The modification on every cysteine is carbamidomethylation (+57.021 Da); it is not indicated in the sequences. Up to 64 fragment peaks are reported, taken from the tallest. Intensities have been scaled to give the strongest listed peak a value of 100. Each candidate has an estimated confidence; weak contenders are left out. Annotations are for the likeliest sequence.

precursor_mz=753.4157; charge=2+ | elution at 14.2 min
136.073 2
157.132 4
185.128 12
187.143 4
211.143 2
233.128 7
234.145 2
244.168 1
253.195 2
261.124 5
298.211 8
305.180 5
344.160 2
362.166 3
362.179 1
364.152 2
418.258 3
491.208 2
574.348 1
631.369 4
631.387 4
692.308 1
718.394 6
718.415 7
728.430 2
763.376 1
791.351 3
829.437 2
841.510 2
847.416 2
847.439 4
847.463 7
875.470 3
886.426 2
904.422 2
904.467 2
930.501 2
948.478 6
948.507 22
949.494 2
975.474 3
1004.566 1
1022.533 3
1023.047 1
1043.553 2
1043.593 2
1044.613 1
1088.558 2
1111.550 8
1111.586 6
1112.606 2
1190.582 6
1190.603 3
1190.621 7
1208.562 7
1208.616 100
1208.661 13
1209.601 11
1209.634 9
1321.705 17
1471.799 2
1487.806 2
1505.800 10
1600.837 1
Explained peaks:
136.07  immonium Y
157.13  a2
185.13  b2
211.14  internal-LP
233.13  internal-PY-CO
234.15  y2
261.12  internal-PY
298.21  b3
305.18  y3
491.21  internal-PYTE
574.35  y6
631.37  y7
718.42  y8
829.44  y9-H2O
847.46  y9
930.50  y10-H2O
948.51  y10
1088.56  b11
1111.55  y11
1190.60  y12-H2O
1208.62  y12
1321.71  y13
Best hit: ALLPYTESGGVLASK
Assignment confidence: almost certain, 99%
Molecular formula: C68H112N16O22
Calculated monoisotopic mass: 1504.8137 Da
Error: +2.1 ppm
Backbone bonds with an ion: 11 of 14
Source protein: Flagellar hook-associated protein 2 (fliD, A0AAW4DSK9)
Taxon: Pseudomonas syringae
Precursor neutral mass: 1504.817 Da
Order not shown by the fragments: A1-L2, G10-V11, S14-K15

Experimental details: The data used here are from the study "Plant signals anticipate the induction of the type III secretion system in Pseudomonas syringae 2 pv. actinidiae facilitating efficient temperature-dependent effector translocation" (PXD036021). Sample source (organism): Pseudomonas syringae. Protease for the digest: trypsin. Run on TripleTOF 5600.